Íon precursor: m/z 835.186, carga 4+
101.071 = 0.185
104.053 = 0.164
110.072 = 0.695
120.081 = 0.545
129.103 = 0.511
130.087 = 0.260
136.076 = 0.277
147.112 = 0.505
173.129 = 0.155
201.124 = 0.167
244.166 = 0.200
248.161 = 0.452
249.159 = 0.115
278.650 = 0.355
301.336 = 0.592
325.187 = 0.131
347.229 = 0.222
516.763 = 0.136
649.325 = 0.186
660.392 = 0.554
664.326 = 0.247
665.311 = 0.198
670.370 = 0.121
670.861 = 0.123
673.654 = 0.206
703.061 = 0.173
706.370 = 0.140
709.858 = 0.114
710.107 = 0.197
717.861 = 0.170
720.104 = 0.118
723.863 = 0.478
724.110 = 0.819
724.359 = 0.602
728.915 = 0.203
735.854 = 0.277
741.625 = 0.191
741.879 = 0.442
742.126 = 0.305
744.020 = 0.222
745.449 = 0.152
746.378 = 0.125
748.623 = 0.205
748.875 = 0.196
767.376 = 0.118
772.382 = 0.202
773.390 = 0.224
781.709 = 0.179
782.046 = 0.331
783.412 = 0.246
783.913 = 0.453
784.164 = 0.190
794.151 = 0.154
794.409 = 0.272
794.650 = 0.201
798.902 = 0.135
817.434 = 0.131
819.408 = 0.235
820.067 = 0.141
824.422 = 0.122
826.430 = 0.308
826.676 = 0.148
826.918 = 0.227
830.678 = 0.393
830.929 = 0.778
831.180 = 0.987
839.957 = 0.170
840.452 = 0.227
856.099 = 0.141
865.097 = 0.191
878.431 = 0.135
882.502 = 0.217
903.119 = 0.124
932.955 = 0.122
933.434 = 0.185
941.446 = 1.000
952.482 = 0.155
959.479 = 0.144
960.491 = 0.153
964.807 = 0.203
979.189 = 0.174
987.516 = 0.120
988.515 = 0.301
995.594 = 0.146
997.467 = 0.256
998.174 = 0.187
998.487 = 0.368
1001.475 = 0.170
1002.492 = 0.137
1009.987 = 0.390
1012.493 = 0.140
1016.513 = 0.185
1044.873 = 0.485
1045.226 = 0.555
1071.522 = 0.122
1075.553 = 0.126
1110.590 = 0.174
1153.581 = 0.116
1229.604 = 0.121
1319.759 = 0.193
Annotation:
941.446 b16²⁺
831.180 p-NH3⁴⁺ M+1
830.929 p-NH3⁴⁺
110.072 imm H
660.392 y12²⁺
120.081 imm F
129.103 y1-H2O
147.112 y1
248.161 y2
830.678 p-H2O⁴⁺
1009.987 b17²⁺
278.650 b4²⁺
782.046 b20³⁺ M+1
130.087 y1-NH3
819.408 b21³⁺
347.229 y3
744.020 b19³⁺
882.502 y8
673.654 b17³⁺
728.915 y13²⁺
964.807 b25³⁺
1319.759 y12
865.097 b22³⁺
101.071 a1
781.709 b20³⁺
1001.475 b17-NH3²⁺
717.861 b12²⁺
104.053 imm M
745.449 y7
995.594 y9
516.763 b8²⁺
325.187 PNI internal
746.378 b13²⁺
1153.581 y21²⁺
What it could be:
1. QRRDFLSEASIMGQFDHPNIIHLEGVVTK (confidence 99%)
Modifications: none; Molecular formula: C147H233N43O44S; Share of listed intensity explained: 43%; Bonds covered: 14 of 28; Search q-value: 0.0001; Species: Mus musculus

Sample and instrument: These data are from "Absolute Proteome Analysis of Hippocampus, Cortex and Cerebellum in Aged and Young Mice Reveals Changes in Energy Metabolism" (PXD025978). Species: Mus musculus. Recorded for this sample: strain: C57BL/10J; extract: SDS lysate, MED FASP LysC and trypsin digest. The protease here was trypsin. The instrument was Q Exactive HF, and the fragmentation method was HCD.